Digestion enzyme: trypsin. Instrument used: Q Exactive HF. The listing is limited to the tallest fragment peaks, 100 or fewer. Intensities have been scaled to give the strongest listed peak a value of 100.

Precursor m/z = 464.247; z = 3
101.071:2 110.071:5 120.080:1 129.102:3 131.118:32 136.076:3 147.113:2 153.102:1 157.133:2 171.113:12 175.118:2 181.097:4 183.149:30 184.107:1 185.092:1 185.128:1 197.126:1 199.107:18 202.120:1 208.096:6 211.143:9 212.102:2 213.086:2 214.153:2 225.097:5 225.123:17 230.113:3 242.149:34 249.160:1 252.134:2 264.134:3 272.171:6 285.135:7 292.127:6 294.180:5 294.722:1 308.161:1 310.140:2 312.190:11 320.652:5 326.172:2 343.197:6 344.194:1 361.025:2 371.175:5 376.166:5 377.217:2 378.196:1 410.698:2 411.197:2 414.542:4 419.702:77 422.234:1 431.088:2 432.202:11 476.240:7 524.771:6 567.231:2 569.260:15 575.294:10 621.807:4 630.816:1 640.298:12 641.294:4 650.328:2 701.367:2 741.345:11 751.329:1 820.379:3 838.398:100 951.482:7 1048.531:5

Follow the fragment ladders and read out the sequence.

Precursor m/z = 464.247, charge = 3+, neutral mass = 1389.719 Da.

With water plus a proton (19.018) as the starting point, the y ladder from the C-terminus reads:
y1 175.118: +156.100 = R
y2 272.171: +97.053 = P
y3 432.202: +160.031 = C(+57.02)
y4 569.260: +137.058 = H
y5 640.298: +71.038 = A
y6 741.345: +101.047 = T
y7 838.398: +97.053 = P
y8 951.482: +113.084 = L/I
y9 1048.531: +97.049 = P
From the last y ion to the whole peptide (MH+): 342.20 = maybe R + W; order not shown

The b ions, taken from the N-terminus, build up from a proton (1.007):
b2 242.149: +241.142 = maybe L/I + Q; order not shown
b3 343.197: +101.048 = T

So far the sequence reads {241.142}TPLPTAHC[Carbamidomethyl]PR, with masses in place of the unread parts. Read L as L or I.

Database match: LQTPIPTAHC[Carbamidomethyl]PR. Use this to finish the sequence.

241.142 Da is LQ, whose residues add up to 241.143.
Its calculated mass is 1389.719 Da, and the precursor gives 1389.719.

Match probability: 99%
Identified fragments: 175.118 = y1; 272.171 = y2; 432.202 = y3; 569.260 = y4; 285.135 = y4++; 640.298 = y5; 320.652 = y5++; 741.345 = y6; 371.175 = y6++; 838.398 = y7; 419.702 = y7++; 951.482 = y8; 476.240 = y8++; 1048.531 = y9; 524.771 = y9++; 575.294 = y10++; 242.149 = b2; 343.197 = b3; 820.379 = y7-H2O; 410.698 = y7-H2O++; 630.816 = y11-NH3++; 225.123 = b2-NH3; 326.172 = b3-NH3; 214.153 = a2; 171.113 = internal TP-CO; 181.097 = internal TP-H2O; 183.149 = internal PI-CO; 199.107 = internal TP; 202.120 = internal QT-CO; 211.143 = internal PI; 212.102 = internal QT-H2O; 230.113 = internal QT; 294.180 = internal TPI-H2O; 312.190 = internal TPI; 567.231 = internal PTAHC[Carbamidomethyl]; 101.071 = imm Q; 110.071 = imm H